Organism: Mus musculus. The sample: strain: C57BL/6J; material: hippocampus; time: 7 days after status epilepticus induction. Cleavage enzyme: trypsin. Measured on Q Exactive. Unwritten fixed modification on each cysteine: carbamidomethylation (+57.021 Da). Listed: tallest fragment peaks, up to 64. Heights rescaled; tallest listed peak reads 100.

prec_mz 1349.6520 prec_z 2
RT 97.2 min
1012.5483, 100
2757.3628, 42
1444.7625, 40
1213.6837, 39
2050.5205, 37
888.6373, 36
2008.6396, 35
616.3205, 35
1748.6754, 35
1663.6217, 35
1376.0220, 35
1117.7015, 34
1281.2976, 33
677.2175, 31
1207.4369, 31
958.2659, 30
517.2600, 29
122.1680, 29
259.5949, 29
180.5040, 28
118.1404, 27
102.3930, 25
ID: DACFTSLMNTLMTSLPSLVQQQGR
Posterior probability: 0.60
Neutral mass: 2697.289 Da
Fragment annotation: 616.3205 is y5; 1012.5483 is y9; 1444.7625 is y13